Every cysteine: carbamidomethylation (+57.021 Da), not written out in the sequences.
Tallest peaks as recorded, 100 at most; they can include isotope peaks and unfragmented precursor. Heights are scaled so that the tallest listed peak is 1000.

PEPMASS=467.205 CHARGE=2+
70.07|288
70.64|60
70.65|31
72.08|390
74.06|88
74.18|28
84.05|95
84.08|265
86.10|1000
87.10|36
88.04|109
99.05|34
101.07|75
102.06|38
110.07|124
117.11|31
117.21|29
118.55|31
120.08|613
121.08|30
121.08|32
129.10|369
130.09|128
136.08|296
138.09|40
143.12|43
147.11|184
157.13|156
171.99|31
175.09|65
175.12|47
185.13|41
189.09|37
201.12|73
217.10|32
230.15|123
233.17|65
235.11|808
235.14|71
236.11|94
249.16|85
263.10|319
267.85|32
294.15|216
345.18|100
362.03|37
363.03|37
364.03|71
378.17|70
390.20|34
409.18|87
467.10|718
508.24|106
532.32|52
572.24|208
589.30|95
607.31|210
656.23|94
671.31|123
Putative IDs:
- DFVYDM(ox)K	0.99
Chemical formula: C42H60N8O14S
Monoisotopic mass: 932.3950 Da
Share of listed intensity explained: 55%
Cleavages seen: 5 of 6
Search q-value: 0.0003
Precursor neutral mass: 932.395 Da
Residues whose order the peaks leave open: D1-F2
Interpreted peaks: 72.08 -> immonium V | 84.08 -> immonium K-NH3 | 88.04 -> a1 | 120.08 -> immonium F | 121.08 -> immonium F isotope | 129.10 -> y1-H2O | 130.09 -> y1-NH3 | 136.08 -> immonium Y | 147.11 -> y1 | 230.15 -> y2-CH4SO | 235.11 -> a2 | 236.11 -> a2 isotope | 263.10 -> b2 | 294.15 -> y2 | 345.18 -> y3-CH4SO | 378.17 -> internal VYD | 409.18 -> y3 | 508.24 -> y4-CH4SO | 572.24 -> y4 | 607.31 -> y5-CH4SO | 671.31 -> y5

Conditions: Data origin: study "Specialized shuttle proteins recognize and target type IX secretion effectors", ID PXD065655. The biological source of the sample is Flavobacterium johnsoniae. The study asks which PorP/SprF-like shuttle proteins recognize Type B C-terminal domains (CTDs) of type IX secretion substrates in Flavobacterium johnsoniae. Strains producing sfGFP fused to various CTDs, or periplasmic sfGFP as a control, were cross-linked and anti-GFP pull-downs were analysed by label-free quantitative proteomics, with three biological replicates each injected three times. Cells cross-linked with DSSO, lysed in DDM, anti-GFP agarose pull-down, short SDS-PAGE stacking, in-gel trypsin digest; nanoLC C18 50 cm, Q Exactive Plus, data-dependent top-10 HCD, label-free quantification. Recorded for this sample: strain: CJ1827 (streptomycin-resistant derivative of ATCC 17061); material: cell lysate; medium: Casitone Yeast Extract (CYE); extract: anti-GFP co-immunoprecipitation after DSSO cross-linking. The proteins were cleaved with trypsin. The mass spectrometer used for acquisition was Q Exactive Plus. The peak lists were processed by MaxQuant, which moves fragments of known charge to their 1+ m/z.